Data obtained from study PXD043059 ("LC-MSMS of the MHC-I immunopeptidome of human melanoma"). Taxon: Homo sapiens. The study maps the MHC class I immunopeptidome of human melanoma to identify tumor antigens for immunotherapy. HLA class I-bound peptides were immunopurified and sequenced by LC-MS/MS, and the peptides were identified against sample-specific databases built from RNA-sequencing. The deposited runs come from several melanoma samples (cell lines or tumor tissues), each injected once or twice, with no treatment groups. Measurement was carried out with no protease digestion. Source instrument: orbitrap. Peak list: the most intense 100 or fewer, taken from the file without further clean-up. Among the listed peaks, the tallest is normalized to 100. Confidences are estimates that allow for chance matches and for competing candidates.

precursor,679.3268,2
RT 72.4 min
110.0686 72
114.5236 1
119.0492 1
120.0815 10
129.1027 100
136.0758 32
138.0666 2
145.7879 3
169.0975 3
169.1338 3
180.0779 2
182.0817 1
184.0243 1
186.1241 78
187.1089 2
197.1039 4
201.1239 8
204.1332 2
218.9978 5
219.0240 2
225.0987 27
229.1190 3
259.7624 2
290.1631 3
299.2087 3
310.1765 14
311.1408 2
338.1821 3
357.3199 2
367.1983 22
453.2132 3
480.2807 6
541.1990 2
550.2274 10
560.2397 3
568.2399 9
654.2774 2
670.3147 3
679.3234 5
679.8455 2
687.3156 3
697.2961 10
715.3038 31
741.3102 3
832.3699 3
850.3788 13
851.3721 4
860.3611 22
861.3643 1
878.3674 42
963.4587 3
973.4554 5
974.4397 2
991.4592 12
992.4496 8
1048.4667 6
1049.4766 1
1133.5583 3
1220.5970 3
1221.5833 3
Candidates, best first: {"HSLDDFYIGKY": "99%"}
Mods: none | Molecular formula: C64H88N14O19 | Calculated mass: 1356.6350 Da | Precursor error: +3.0 ppm | Intensity explained: 74% | Backbone bonds with an ion: 10 of 10 | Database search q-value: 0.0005 | Protein match: Rho-related BTB domain-containing protein 3 (RHOBTB3, O94955) | Protein's organism: Homo sapiens | Precursor neutral mass: 1356.639 Da | Residues whose order the peaks leave open: none
Fragment assignments: 110.0686 (H immonium); 120.0815 (F immonium); 136.0758 (Y immonium); 182.0817 (y1); 186.1241 (internal-GK); 197.1039 (a2); 201.1239 (internal-SL); 225.0987 (b2); 229.1190 (internal-LD); 299.2087 (internal-IGK); 310.1765 (y2); 311.1408 (internal-FY); 338.1821 (b3); 367.1983 (y3); 453.2132 (b4); 480.2807 (y4); 550.2274 (b5-H2O); 568.2399 (b5); 670.3147 (parent-H2O++); 679.3234 (parent++); 687.3156 (a6); 697.2961 (b6-H2O); 715.3038 (b6); 850.3788 (a7); 860.3611 (b7-H2O); 861.3643 (b7-H2O iso1); 878.3674 (b7); 963.4587 (a8); 973.4554 (b8-H2O); 991.4592 (b8); 1048.4667 (b9); 1049.4766 (b9 iso1); 1133.5583 (y9); 1220.5970 (y10)